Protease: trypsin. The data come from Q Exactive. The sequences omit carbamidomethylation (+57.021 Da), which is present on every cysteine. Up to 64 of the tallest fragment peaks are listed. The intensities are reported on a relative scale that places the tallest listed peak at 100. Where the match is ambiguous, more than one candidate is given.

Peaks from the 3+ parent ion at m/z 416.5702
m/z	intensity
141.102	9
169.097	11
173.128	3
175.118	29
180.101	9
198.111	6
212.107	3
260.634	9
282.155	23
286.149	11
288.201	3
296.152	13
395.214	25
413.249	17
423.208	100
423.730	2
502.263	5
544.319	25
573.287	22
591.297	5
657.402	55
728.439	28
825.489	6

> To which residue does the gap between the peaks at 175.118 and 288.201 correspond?
With a residue mass of 113.084, leucine or isoleucine (L/I) matches the gap of 113.083.

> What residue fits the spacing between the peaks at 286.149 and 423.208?
The interval measures 137.059 and matches histidine (H), residue mass 137.059.

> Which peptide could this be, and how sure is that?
{"REHPALQQLR": "confident"}

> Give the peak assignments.
b3: 423.208
y5: 657.402
y1: 175.118
y6: 728.439
y4: 544.319
a3: 395.214
b5-H2O: 573.287
y7++: 413.249
b5++: 296.152
internal-PA: 169.097
b2: 286.149
b4++: 260.634
internal-PA-CO: 141.102
y7: 825.489
b5: 591.297
b3++: 212.107
y2: 288.201